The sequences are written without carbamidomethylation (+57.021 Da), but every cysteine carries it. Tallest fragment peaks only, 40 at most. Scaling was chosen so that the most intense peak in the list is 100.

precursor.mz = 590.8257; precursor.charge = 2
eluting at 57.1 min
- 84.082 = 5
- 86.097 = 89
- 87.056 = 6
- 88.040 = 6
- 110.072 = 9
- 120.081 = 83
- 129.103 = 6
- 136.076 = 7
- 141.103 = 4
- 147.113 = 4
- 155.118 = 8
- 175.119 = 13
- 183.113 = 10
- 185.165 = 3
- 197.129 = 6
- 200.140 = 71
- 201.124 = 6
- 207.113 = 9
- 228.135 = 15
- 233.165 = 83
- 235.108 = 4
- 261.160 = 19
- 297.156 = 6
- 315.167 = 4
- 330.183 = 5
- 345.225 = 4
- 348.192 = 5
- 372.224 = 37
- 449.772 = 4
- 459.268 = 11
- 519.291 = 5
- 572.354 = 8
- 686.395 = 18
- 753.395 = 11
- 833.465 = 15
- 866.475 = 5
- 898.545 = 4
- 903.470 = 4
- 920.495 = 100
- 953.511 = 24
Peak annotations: {"86.097": "immonium L/I", "87.056": "immonium N", "120.081": "immonium F", "175.119": "y1", "183.113": "IS-H2O internal", "201.124": "IS internal", "207.113": "SF-CO internal", "233.165": "a2", "235.108": "SF internal", "261.160": "b2", "330.183": "b3-H2O", "345.225": "y3", "348.192": "b3", "459.268": "y4", "572.354": "y5", "686.395": "y6", "833.465": "y7", "903.470": "y8-NH3", "920.495": "y8"}
Best match: FISFNINGLR - 0.99
Calculated mass: 1179.6400 Da
Share of listed intensity explained: 67%
Taxon: Photorhabdus laumondii
Probable co-eluting peptide: NISLSFFPGAK (2+, m/z 590.82): y1 147.113, b2 228.135, b3 315.167, y4 372.224, y5 519.291, y7 753.395, y8 866.475, y9 953.511

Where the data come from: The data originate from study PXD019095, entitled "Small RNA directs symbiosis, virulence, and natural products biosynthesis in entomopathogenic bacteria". This one is from Photorhabdus laumondii. Digestion was done with trypsin. The mass spectrometer was Q Exactive.